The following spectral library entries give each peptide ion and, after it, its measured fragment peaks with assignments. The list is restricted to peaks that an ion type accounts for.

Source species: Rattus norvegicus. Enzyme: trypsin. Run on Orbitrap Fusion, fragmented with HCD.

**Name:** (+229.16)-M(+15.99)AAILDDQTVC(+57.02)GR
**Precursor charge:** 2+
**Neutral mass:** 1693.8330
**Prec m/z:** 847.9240
 Product m/z    intensity   Annotation
======================================
     158.092            8       y1-NH3
     175.119           16           y1
     230.170          100   intact tag
     232.140           10           y2
     375.146           13       y3-NH3
     384.245           16     b2-CH4SO
     392.171            7           y3
     455.282           22     b3-CH4SO
     568.367           20     b4-CH4SO
     632.362            9           b4
     702.337            7       y6-H2O
     703.320           10       y6-NH3
     720.346           33           y6
     796.477           11     b6-CH4SO
     815.927           22 parent-CH4SO^2+
     835.373           30           y7
     911.504           21     b7-CH4SO
     950.400            7           y8
    1318.646           13          y12
Posterior probability: 0.99